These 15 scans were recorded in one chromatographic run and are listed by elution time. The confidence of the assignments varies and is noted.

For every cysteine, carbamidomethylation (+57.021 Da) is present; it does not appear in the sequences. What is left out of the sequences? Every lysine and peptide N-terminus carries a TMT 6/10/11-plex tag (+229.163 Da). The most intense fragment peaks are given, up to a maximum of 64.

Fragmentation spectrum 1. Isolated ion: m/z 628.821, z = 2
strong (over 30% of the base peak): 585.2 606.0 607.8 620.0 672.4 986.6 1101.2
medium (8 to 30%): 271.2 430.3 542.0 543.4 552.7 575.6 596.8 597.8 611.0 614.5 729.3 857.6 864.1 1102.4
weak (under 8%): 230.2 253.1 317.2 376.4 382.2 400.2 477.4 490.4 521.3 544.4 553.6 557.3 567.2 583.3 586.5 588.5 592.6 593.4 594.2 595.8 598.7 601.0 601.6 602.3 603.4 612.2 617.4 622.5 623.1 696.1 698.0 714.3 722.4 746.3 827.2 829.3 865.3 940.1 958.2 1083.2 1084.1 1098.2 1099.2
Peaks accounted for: 253.1 y(2)-18, 271.2 y(2), 317.2 b(1), 382.2 y(3)-18, 400.2 y(3), 430.3 b(2), 543.4 b(3), 544.4 b(3) isotope, 567.2 y(5)-18, 585.2 y(5), 620.0 prec-18^2+, 672.4 b(4), 714.3 y(6), 729.3 b(5), 857.6 b(6), 986.6 b(7)
Best hit: SLLEGQEDH (confidence 99%)
Mods: only the fixed ones
Chemical formula: C50[13C]4H86N13[15N]O20
Share of listed intensity explained: 40%
Bonds covered: 7 of 8
Organism: Homo sapiens

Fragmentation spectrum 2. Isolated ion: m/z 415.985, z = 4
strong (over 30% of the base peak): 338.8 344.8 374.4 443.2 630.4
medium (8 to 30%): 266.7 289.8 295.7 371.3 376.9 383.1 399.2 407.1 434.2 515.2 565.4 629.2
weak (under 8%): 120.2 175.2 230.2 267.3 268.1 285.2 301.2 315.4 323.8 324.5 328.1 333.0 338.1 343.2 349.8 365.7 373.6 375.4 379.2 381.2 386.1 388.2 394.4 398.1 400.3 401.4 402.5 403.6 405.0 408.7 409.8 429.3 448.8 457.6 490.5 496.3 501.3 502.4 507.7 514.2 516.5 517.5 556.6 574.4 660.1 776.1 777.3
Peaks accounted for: 266.7 y(2)^2+, 344.8 y(6)^3+, 434.2 y(5)-18^2+ or y(9)-18^3+, 443.2 y(5)^2+, 515.2 y(2)-17, 565.4 b(8)^2+ or y(7)-18^2+, 574.4 y(7)^2+, 629.2 b(4), 630.4 y(3)-17
Best hit: LGNDFHTN[+0.9840]KR (confidence 60%) or LGN[+0.9840]DFHTNKR (confidence 30%)
These differ only in where the modification sits.
Organism: Homo sapiens

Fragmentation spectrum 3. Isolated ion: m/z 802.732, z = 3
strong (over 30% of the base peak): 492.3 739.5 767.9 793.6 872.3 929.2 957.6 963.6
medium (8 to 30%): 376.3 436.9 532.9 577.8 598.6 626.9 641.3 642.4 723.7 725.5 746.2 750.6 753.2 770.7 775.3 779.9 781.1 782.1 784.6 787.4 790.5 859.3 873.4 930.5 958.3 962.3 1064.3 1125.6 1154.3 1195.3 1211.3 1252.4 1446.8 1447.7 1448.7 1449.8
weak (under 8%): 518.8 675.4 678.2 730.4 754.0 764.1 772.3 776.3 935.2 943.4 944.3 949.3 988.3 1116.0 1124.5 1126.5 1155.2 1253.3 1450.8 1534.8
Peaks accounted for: 436.9 y(8)^2+, 492.3 y(4), 532.9 b(9)^2+, 577.8 y(11)^2+, 598.6 b(10)^2+, 626.9 b(11)^2+, 675.4 b(12)^2+, 678.2 y(6), 730.4 b(13)-18^2+, 739.5 b(13)^2+, 767.9 b(14)^2+, 775.3 y(7), 776.3 y(7) isotope, 781.1 b(6), 782.1 b(6) isotope, 872.3 y(8), 873.4 y(8) isotope, 929.2 y(9), 935.2 b(8), 957.6 b(18)^2+, 1064.3 b(9), 1154.3 y(11), 1155.2 y(11) isotope, 1195.3 b(10), 1211.3 y(12), 1252.4 b(11), 1253.3 b(11) isotope, 1534.8 b(14)
Best hit: RGPP[+15.9949]GAPGEMGPQGPPGEP[+15.9949]GFR (confidence 60%) or RGPPGAP[+15.9949]GEMGPQGPPGEP[+15.9949]GFR (confidence 10%) or something else (confidence 30%)
These differ only in where the modification sits.

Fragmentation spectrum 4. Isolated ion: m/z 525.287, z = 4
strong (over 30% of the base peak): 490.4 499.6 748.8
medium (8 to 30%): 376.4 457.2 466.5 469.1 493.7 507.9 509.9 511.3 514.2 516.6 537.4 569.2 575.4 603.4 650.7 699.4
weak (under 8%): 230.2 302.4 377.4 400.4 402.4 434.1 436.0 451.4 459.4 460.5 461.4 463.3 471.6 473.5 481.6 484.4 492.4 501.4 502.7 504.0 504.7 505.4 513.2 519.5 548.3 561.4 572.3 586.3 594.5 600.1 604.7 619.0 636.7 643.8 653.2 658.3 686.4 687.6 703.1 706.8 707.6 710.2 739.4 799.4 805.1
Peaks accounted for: 376.4 y(1), 377.4 y(1) isotope, 457.2 b(2), 466.5 b(9)^3+, 490.4 y(2), 499.6 b(10)^3+, 509.9 y(10)^3+, 537.4 b(11)^3+, 569.2 y(7)^2+ or b(12)-18^3+, 572.3 b(3), 575.4 b(12)^3+, 603.4 y(3), 650.7 y(8)^2+, 686.4 b(4), 748.8 b(10)^2+, 799.4 b(5)
Best hit: VQN[+0.9840]NLYHHCVINK (confidence 80%) or VQNN[+0.9840]LYHHCVINK (confidence 15%)
These differ only in where the modification sits.
Organism: Homo sapiens

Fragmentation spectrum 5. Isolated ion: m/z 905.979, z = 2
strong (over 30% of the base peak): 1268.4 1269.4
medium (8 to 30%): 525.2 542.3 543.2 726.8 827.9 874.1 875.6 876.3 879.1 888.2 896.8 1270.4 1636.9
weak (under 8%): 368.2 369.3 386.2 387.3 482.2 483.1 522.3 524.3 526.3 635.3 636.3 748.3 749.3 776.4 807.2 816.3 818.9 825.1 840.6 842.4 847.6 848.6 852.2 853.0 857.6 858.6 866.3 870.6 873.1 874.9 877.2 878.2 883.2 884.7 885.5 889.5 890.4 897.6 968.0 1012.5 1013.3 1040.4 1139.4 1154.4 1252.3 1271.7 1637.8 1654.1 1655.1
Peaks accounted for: 386.2 y(6)^2+, 522.3 b(2), 524.3 y(4)-18, 525.2 y(4)-17, 542.3 y(4), 635.3 b(3), 636.3 b(3) isotope, 726.8 y(11)^2+, 748.3 b(4), 749.3 b(4) isotope, 876.3 b(5), 877.2 b(5) isotope, 1268.4 b(8)
Best hit: EYLLQYNDPNRR via the M+1 peak (confidence 85%) or EYLLQ[+0.9840]YNDPNRR (confidence 10%)
A deamidated peptide is hard to tell from a heavier isotope of the unmodified one.
Mods: only the fixed ones
Chemical formula: C77[13C]4H125N22[15N]O24
Share of listed intensity explained: 25%
Bonds covered: 7 of 11
Organism: Homo sapiens

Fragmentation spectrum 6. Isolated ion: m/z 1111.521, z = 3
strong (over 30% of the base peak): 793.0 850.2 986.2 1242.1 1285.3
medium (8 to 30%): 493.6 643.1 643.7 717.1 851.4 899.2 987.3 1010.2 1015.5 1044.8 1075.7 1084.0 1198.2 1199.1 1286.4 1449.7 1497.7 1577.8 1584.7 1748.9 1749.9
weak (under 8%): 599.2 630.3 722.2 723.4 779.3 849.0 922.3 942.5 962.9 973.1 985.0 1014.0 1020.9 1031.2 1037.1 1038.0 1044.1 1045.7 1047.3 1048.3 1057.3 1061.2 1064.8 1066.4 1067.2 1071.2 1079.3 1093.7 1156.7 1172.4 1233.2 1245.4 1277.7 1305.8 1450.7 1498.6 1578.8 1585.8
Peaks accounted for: 493.6 y(10)^2+, 630.3 y(6), 643.1 y(13)^2+, 717.1 y(7), 722.2 b(6), 779.3 b(7), 793.0 y(16)^2+, 850.2 b(8) or y(17)^2+, 942.5 y(19)^2+, 986.2 y(10), 987.3 y(10) isotope, 1015.5 b(20)-18^2+, 1044.8 y(21)^2+, 1172.4 y(12), 1242.1 y(25)^2+, 1245.4 b(12), 1277.7 y(26)^2+, 1285.3 y(13), 1286.4 y(13) isotope, 1449.7 b(14), 1450.7 b(14) isotope, 1577.8 b(15), 1578.8 b(15) isotope, 1584.7 y(16), 1585.8 y(16) isotope, 1748.9 b(17), 1749.9 b(17) isotope
Best hit: GPP[+15.9949]GPAGAP[+15.9949]GPQGFQGNP[+15.9949]GEP[+15.9949]GEP[+15.9949]GVSGPM[+15.9949]GPR (confidence 30%) or something else (confidence 70%)

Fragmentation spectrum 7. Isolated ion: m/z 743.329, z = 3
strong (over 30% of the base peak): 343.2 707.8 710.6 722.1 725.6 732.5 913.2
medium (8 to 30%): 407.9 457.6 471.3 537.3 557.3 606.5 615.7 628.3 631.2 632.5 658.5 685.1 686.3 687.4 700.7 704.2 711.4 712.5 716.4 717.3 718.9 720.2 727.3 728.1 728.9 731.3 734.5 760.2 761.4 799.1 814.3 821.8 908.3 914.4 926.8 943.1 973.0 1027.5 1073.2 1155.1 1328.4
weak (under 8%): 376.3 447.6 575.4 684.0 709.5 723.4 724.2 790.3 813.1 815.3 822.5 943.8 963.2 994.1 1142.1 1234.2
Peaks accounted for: 343.2 y(3), 557.3 b(3), 658.5 y(10)^2+, 686.3 b(4), 707.8 y(11)^2+, 725.6 b(10)-18^2+, 734.5 b(10)^2+, 761.4 y(6), 799.1 b(11)^2+, 814.3 b(5), 815.3 b(5) isotope, 908.3 y(7), 913.2 b(6), 914.4 b(6) isotope, 943.1 y(15)^2+, 1027.5 b(15)^2+
Best hit: NNVEQVCCSFECQ[+0.9840]PAR (confidence 65%) or something else (confidence 35%)

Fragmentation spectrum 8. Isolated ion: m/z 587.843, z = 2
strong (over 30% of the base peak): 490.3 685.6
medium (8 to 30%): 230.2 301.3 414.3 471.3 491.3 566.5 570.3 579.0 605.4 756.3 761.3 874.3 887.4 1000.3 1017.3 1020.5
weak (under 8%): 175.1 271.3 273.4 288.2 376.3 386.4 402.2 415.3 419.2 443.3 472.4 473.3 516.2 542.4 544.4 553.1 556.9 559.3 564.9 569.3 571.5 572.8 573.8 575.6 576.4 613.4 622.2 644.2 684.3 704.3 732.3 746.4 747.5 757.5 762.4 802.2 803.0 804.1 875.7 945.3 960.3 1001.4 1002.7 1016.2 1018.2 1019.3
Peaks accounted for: 175.1 y(1), 271.3 y(2)-17, 301.3 b(1), 386.4 a(2), 402.2 y(3)-17, 414.3 b(2), 415.3 b(2) isotope, 419.2 y(3), 471.3 b(3), 472.4 b(3) isotope, 473.3 y(4)-17, 490.3 y(4), 491.3 y(4) isotope, 542.4 a(4), 570.3 b(4), 571.5 b(4) isotope, 579.0 prec-18^2+, 605.4 y(5), 685.6 b(5), 704.3 y(6), 756.3 b(6), 761.3 y(7), 762.4 y(7) isotope, 874.3 y(8), 887.4 b(7), 1000.3 b(8), 1001.4 b(8) isotope
Best hit: ALGVN[+0.9840]AMLR (confidence 99%)
Mods: deamidation on N5
Chemical formula: C48[13C]4H92N13[15N]O14S
Share of listed intensity explained: 75%
Bonds covered: 8 of 8
Organism: Homo sapiens

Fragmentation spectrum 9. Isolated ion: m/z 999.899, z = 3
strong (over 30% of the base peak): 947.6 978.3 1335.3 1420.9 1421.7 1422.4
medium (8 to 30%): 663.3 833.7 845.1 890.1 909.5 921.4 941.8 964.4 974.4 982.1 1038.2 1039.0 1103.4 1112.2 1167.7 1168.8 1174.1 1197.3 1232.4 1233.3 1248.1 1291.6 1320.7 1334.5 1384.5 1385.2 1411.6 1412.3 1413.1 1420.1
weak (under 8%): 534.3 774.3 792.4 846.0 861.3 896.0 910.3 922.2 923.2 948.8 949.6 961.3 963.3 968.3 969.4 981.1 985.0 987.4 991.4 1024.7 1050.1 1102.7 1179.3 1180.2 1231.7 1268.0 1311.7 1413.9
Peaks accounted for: 534.3 y(3), 663.3 y(4), 792.4 y(5), 833.7 y(10)^2+, 845.1 b(10)^2+, 909.5 b(11)^2+, 921.4 y(6), 922.2 y(6) isotope, 974.4 b(12)^2+ or b(8), 1039.0 b(13)^2+, 1103.4 b(14)^2+ or y(13)-18^2+, 1112.2 y(13)^2+, 1167.7 b(15)^2+, 1197.3 y(15)^2+, 1232.4 b(16)^2+, 1248.1 y(16)^2+, 1291.6 y(17)^2+ or y(9)-17
Best hit: VSSTGLSLKKEEEEEEASK via the M+1 peak (confidence 99%)
Mods: only the fixed ones
Chemical formula: C118[13C]16H226N26[15N]4O45
Share of listed intensity explained: 24%
Bonds covered: 10 of 18
Organism: Homo sapiens

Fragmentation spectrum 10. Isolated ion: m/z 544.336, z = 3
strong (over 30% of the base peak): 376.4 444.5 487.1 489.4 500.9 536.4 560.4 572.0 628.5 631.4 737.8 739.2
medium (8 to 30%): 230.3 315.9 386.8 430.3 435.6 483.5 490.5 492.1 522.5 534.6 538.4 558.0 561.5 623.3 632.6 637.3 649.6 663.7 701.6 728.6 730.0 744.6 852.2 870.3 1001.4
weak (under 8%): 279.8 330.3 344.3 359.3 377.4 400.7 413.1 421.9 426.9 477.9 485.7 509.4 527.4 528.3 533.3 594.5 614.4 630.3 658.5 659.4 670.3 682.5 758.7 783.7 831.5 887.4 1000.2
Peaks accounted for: 315.9 b(3)^2+, 344.3 b(4)^2+, 376.4 y(1), 377.4 y(1) isotope, 400.7 b(5)^2+, 444.5 b(6)^2+, 489.4 y(2), 490.5 y(2) isotope, 500.9 b(7)^2+, 536.4 b(8)^2+, 538.4 prec-18^3+, 560.4 y(3), 561.5 y(3) isotope, 572.0 b(9)^2+, 614.4 y(4)-17, 628.5 b(10)^2+, 630.3 b(3), 631.4 y(4), 637.3 y(10)^2+, 670.3 b(4)-17, 744.6 y(5), 831.5 y(6), 887.4 b(6)
Best hit: ERN[+0.9840]GLSLAALK (confidence 90%)
Mods: deamidation on N3
Chemical formula: C66[13C]8H129N17[15N]2O21
Share of listed intensity explained: 54%
Bonds covered: 9 of 10
Organism: Homo sapiens

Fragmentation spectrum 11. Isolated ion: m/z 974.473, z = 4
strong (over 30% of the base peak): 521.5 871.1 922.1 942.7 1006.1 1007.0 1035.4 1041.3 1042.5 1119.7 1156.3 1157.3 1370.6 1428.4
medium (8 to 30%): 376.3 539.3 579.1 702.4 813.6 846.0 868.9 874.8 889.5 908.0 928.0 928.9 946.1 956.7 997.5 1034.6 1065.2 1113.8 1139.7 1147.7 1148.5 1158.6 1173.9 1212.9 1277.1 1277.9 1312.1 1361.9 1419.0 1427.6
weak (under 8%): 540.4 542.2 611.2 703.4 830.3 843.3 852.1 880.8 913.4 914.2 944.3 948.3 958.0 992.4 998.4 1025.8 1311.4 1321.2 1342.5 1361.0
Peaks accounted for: nothing assigned
Best hit: no reliable match

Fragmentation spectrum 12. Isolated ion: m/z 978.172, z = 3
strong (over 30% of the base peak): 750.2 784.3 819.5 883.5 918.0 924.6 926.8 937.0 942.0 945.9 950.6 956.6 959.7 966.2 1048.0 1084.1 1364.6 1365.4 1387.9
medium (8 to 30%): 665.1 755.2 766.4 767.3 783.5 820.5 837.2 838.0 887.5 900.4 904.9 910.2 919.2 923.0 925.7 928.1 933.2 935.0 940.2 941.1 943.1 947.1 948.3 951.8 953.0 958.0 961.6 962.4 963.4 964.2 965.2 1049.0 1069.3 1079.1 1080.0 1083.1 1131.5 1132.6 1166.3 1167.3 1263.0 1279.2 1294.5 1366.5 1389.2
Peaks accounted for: 665.1 y(3), 766.4 y(4), 784.3 b(10)^2+, 819.5 b(11)^2+, 837.2 y(5), 883.5 b(12)^2+, 926.8 b(13)^2+, 966.2 y(6), 1048.0 b(15)^2+, 1166.3 y(8), 1294.5 y(9), 1365.4 y(10), 1366.5 y(10) isotope
Best hit: DASFEKEATEAQSLEATCEK via the M+1 peak (confidence 80%) or something else (confidence 20%)

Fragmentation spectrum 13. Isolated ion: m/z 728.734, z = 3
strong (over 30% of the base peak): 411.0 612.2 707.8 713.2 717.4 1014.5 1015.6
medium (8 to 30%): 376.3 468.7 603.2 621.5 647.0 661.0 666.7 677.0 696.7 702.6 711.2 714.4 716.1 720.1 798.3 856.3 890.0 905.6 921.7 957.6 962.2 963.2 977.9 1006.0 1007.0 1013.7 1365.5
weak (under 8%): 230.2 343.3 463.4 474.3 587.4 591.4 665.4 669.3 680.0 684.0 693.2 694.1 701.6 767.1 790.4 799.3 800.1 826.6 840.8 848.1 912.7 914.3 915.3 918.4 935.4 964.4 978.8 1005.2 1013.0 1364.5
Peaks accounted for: 343.3 b(1), 376.3 y(1), 411.0 y(3)^2+, 463.4 y(2), 474.3 b(2), 587.4 b(3), 612.2 y(7)^2+, 669.3 y(8)^2+, 790.4 y(10)-18^2+, 856.3 y(11)^2+, 921.7 y(12)^2+, 1364.5 b(10)
Best hit: LMIEMDGTEN[+0.9840]KSK (confidence 99%)
Mods: deamidation on N10
Chemical formula: C85[13C]12H165N18[15N]3O30S2
Share of listed intensity explained: 24%
Bonds covered: 8 of 12
Organism: Homo sapiens

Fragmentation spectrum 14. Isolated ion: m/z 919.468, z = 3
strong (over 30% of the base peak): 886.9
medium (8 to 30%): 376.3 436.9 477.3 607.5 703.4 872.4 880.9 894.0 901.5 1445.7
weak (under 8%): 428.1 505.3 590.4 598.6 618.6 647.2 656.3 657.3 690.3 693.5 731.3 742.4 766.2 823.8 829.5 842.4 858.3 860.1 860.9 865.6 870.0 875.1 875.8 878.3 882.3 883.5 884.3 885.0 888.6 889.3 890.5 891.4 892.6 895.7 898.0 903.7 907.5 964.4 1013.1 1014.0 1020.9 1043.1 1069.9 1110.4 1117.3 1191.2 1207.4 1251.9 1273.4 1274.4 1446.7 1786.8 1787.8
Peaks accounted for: 376.3 y(1), 436.9 b(4)-98^2+, 505.3 y(2), 607.5 b(7)-98^2+, 656.3 b(7)^2+, 693.5 b(9)-98^2+, 742.4 b(9)^2+, 823.8 b(10)^2+, 842.4 y(5)-18, 872.4 b(4)-98, 886.9 prec-98^3+, 894.0 y(13)^2+, 964.4 b(13)-98^2+, 1020.9 b(14)-98^2+, 1069.9 b(14)^2+, 1191.2 b(16)^2+, 1445.7 y(10), 1446.7 y(10) isotope, 1786.8 y(13), 1787.8 y(13) isotope
Best hit: TTKT[+79.9663]PEDGDYSYEIIEK (confidence 80%) or T[+79.9663]TKTPEDGDYSYEIIEK (confidence 10%) or TT[+79.9663]KTPEDGDYSYEIIEK (confidence 5%)
These differ only in where the modification sits.
Organism: Homo sapiens

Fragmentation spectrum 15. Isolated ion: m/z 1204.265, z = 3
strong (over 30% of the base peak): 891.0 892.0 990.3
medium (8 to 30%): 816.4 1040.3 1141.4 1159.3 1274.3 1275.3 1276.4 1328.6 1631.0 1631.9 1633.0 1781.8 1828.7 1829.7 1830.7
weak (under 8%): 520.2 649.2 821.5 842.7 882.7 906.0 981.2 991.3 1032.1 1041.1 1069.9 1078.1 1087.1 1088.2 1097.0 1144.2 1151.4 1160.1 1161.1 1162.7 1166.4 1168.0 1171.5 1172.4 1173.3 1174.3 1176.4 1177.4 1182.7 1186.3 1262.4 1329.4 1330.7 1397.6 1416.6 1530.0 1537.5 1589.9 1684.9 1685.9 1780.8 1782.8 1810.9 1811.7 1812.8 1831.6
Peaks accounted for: 520.2 y(4), 649.2 y(5), 891.0 y(16)^2+, 990.3 y(18)^2+, 1040.3 y(19)^2+, 1141.4 y(21)^2+, 1159.3 y(10)-18 or b(21)-18^2+, 1168.0 b(21)^2+, 1177.4 y(10), 1274.3 y(11), 1328.6 b(11), 1397.6 b(12)-18, 1780.8 y(16), 1810.9 b(16)-18, 1811.7 b(16)-18 isotope, 1828.7 b(16)
Best hit: APVSSTESVIQSNTPTPPPSQPLNETAEEESR via the M+2 peak (confidence 40%) or APVSSTESVIQSNTPTPPPSQPLN[+0.9840]ETAEEESR via the M+1 peak (confidence 40%) or something else (confidence 20%)
A deamidated peptide is hard to tell from a heavier isotope of the unmodified one.

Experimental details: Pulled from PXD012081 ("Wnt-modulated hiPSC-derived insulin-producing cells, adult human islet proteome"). The material is from Homo sapiens. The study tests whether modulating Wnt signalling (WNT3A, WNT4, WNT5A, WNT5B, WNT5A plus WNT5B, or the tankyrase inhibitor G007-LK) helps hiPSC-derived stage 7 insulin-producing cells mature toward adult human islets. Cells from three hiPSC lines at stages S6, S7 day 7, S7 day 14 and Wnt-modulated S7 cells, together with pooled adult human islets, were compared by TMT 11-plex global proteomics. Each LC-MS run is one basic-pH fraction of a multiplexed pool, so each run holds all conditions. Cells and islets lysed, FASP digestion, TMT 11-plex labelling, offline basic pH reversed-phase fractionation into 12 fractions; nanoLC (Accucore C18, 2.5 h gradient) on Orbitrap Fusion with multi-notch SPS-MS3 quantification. Conditions of this sample: run type: fraction series; material: hiPSC-derived pancreatic endocrine cells and adult pancreatic islets (mixed in TMT pool); extract: basic pH reversed-phase peptide fraction. Protein cleavage by trypsin. MS instrument: Orbitrap Fusion | fragmentation: CID. MS2 resolution: low (0.5 m/z tolerance).